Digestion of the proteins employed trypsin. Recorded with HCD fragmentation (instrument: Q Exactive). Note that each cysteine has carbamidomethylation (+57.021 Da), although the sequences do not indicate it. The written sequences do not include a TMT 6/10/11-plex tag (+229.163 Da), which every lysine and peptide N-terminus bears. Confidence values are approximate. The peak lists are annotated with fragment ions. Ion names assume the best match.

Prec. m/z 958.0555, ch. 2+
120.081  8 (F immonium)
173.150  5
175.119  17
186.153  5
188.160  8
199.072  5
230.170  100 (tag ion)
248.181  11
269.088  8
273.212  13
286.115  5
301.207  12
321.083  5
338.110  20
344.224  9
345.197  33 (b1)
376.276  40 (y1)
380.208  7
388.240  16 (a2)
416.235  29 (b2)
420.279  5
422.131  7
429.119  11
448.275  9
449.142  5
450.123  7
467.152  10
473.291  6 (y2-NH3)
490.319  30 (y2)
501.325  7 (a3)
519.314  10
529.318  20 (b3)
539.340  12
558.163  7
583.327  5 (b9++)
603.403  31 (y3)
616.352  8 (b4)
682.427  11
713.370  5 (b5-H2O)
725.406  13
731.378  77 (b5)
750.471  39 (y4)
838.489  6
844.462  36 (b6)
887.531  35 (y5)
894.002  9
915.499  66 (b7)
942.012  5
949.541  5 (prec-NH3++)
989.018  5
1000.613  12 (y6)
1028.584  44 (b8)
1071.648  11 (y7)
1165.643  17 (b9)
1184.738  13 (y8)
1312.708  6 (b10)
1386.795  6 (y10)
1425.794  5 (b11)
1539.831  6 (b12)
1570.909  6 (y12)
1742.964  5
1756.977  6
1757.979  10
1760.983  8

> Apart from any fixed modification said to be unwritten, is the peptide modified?
No modifications to list.

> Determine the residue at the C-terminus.
K, lysine.

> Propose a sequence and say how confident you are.
DALSDLALHFLNK
ID confidence: almost certain, 99%

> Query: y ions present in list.
y1, y2, y3, y4, y5, y6, y7, y8, y10 and y12.

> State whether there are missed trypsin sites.
Missed sites: 0.

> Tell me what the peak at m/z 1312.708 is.
Peak m/z 1312.708 -> b10: the first 10 residues (DALSDLALHF), charge 1+.

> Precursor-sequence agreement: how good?
Since the calculated m/z is 958.0563, the error works out to -0.8 ppm.